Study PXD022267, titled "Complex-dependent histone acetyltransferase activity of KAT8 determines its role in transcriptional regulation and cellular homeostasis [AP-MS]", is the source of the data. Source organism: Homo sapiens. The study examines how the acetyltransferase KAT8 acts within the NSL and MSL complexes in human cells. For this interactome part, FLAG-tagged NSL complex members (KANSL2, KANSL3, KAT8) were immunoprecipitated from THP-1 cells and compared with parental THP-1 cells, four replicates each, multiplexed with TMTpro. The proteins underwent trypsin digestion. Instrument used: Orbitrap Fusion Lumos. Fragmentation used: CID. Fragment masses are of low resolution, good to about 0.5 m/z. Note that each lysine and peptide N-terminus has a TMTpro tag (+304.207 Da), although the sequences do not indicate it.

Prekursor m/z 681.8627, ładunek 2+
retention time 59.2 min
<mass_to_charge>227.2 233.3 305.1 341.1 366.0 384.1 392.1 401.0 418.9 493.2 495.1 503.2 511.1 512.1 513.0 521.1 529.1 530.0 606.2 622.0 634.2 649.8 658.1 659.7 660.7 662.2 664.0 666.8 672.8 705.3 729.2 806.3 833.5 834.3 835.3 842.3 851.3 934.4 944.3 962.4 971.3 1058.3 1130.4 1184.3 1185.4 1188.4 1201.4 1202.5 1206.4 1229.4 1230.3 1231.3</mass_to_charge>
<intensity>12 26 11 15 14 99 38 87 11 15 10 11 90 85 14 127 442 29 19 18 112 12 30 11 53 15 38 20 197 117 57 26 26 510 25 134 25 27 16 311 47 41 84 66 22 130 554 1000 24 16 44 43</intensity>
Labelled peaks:
401.0	y3 +PER
529.1	y4 +Q
658.1	y5 +E
729.2	y6 +A
842.3	y7 +L
971.3	y8 +E
392.1	b1 +S
521.1	b2 +E
634.2	b3 +L
705.3	b4 +A
834.3	b5 +E
962.4	b6 +Q
1188.4	b8 +PE
384.1	y3-NH3
511.1	y4-H2O
503.2	b2-H2O
493.2	a2
606.2	a3
806.3	a5
934.4	a6
672.8	precursor-H2O^2
530.0	y4 iso1
835.3	b5 iso1
Interpretation: SELAEQPER (confidence 99%)
Calculated monoisotopic mass: 1361.7111 Da
Precursor mass error: -0.2 ppm
Bond coverage: 7 of 8
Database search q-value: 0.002
Organism: Homo sapiens
Termini: one end was not made by the enzyme
Order not fixed by the main ion series: P7-E8